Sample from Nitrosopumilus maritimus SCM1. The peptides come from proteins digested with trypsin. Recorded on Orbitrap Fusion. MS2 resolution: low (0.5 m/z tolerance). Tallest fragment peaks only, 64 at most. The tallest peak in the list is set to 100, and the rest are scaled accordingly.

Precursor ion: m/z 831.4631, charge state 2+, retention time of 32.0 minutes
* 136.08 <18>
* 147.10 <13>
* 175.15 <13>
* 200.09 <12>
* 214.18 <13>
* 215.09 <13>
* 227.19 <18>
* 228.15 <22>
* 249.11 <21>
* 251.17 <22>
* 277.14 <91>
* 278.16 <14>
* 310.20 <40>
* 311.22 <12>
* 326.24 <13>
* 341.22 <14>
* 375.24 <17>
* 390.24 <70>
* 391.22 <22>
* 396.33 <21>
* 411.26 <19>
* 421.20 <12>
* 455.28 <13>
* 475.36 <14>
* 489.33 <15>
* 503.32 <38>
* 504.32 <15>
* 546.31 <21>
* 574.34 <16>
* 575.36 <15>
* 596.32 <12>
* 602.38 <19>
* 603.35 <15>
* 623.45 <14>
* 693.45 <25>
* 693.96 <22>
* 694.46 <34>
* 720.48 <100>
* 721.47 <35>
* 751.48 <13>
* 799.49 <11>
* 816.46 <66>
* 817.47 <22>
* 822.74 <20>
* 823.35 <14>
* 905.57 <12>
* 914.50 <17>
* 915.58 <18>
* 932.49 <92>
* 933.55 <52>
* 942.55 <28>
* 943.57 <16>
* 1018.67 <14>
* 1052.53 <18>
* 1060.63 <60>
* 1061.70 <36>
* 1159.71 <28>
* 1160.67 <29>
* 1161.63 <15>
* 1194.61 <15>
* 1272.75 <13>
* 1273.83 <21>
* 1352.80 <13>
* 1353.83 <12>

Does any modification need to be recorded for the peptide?
No modifications to list.

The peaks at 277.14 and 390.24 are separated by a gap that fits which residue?
Gap 113.10: leucine or isoleucine (L/I), residue mass 113.08.

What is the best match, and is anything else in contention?
FEILVKPDPALEYK
Confidence: near certain, 99%

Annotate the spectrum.
Y immonium at 136.08, y1 at 147.10, a2 at 249.11, b2 at 277.14, y2 at 310.20, b3 at 390.24, b3 M+1 at 391.22, y3-H2O at 421.20, a4 at 475.36, b4 at 503.32, b4 M+1 at 504.32, a5 at 574.34, b5 at 602.38, y5 at 623.45, y12²⁺ at 693.45, y6 at 720.48, y6 M+1 at 721.47, a7 at 799.49, precursor-H2O²⁺ at 822.74, y8-H2O at 914.50, y8 at 932.49, y8 M+1 at 933.55, b8 at 942.55, b8 M+1 at 943.57, y9 at 1060.63, y9 M+1 at 1061.70, y10 at 1159.71, y11 at 1272.75, b12 at 1352.80, b12 M+1 at 1353.83

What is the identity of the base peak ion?
The peak at m/z 720.48 comes from y6, that is, the last 6 residues (PALEYK), charge 1+.

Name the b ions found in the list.
b2, b3, b4, b5, b8 and b12.